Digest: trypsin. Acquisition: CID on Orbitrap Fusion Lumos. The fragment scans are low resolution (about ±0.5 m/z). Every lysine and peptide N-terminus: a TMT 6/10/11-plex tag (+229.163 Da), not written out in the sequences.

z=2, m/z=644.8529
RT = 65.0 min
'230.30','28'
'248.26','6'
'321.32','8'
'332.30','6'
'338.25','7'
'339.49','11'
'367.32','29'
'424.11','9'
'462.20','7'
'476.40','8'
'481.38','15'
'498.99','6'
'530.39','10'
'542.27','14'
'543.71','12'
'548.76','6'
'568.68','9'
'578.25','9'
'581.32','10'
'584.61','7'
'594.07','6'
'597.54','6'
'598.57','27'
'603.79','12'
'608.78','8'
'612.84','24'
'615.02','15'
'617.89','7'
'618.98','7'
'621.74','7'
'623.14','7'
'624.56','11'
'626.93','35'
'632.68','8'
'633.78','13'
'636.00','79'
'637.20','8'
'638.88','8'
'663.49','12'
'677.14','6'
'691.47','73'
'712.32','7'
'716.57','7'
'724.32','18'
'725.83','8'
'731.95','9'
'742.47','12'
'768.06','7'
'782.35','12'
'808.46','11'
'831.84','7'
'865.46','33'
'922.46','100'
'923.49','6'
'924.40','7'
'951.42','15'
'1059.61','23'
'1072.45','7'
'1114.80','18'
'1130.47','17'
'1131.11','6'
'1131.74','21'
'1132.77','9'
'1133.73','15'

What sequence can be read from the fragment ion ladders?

Since the precursor at m/z 644.8529 has charge 2+, its neutral mass is 1287.691 Da.

y ladder (C-terminus first), start = water + proton (19.018):
y2 338.25: +319.23 = possibly R + Y (order not shown)
y4 598.57: +260.32 = possibly E + M, or F + L/I, or L/I + M(+15.99), or P + Y (order not shown)
y6 808.46: +209.89 = possibly L/I + P (order not shown)
y7 865.46: +57.00 = G
y8 922.46: +57.00 = G
Last y -> MH+ (whole peptide): 366.24 = H with the terminal +229.16

From the N-terminus, the b series, with one proton (1.007) as its origin:
b1 367.32: +366.31 = H with the terminal +229.16
b2 424.11: +56.79 = G
b3 481.38: +57.27 = G
b4 578.25: +96.87 = P
b5 691.47: +113.22 = L/I
b7 951.42: +259.95 = possibly E + M, or F + L/I, or L/I + M(+15.99), or P + Y (order not shown)
b8 1114.80: +163.38 = Y
Delta mass, final b ion to full peptide (MH+ minus water): 155.89 = R

Putting the steps together: HGGPL[259.95 Da]YR. This is not a full sequence. L stands for leucine or isoleucine, which have the same mass.

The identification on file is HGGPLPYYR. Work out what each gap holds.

Gap 259.95 -> PY (260.116)
Its calculated mass is 1287.693 Da, and the precursor gives 1287.691.

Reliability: 0.99
Ions assigned:
338.25  y2
339.49  a1
367.32  b1
424.11  b2
481.38  b3
578.25  b4
581.32  y4-NH3
598.57  y4
636.00  parent-H2O^2+
691.47  b5
808.46  y6
865.46  y7
922.46  y8
923.49  y8 isotope
951.42  b7
1114.80  b8